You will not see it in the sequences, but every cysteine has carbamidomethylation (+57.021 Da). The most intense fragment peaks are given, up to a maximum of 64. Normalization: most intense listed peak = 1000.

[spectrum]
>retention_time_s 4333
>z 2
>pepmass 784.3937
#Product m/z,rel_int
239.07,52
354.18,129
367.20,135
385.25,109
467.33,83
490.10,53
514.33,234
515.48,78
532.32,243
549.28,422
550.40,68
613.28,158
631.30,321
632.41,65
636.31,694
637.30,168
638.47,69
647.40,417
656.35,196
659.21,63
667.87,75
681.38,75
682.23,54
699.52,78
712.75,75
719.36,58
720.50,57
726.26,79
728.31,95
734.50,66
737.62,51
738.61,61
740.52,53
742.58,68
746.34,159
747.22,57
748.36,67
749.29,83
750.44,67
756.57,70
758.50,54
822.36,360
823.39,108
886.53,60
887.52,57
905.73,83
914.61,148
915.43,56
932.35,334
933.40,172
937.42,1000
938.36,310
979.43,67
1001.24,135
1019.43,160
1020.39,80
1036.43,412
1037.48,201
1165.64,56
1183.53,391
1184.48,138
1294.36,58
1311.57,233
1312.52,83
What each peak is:
mz,ion
937.42,y8
636.31,y6
549.28,y5
647.40,y11-H2O^2+
1036.43,y9
1183.53,y10
822.36,y7
932.35,b7
631.30,b5
938.36,y8 iso1
532.32,b4
514.33,b4-H2O
1311.57,y11
1037.48,y9 iso1
656.35,y11^2+
933.40,b7 iso1
637.30,y6 iso1
1019.43,b8
746.34,b6
613.28,b5-H2O
1184.48,y10 iso1
367.20,b3-H2O
385.25,b3
823.39,y7 iso1
728.31,b6-H2O
1312.52,y11 iso1
1020.39,b8 iso1
515.48,b4-H2O iso1
712.75,y12^2+
550.40,y5 iso1
632.41,b5 iso1
747.22,b6 iso1
1165.64,y10-H2O
239.07,b2-H2O
Call: (ac)-TIQFVDWSPTGFK
Conf.: toss-up, 45%
Other possibilities: another sequence or form (toss-up, 55%)

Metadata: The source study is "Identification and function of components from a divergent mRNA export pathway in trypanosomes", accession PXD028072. Sample from Trypanosoma cruzi Dm28c. Experimental condition: strain: Dm28c; treatment: pull-down bait TcSub2. Peptides were generated by digestion with trypsin. What were the spectra measured on? LTQ Orbitrap XL ETD. Fragments were measured at unit resolution, so match them within 0.5 m/z.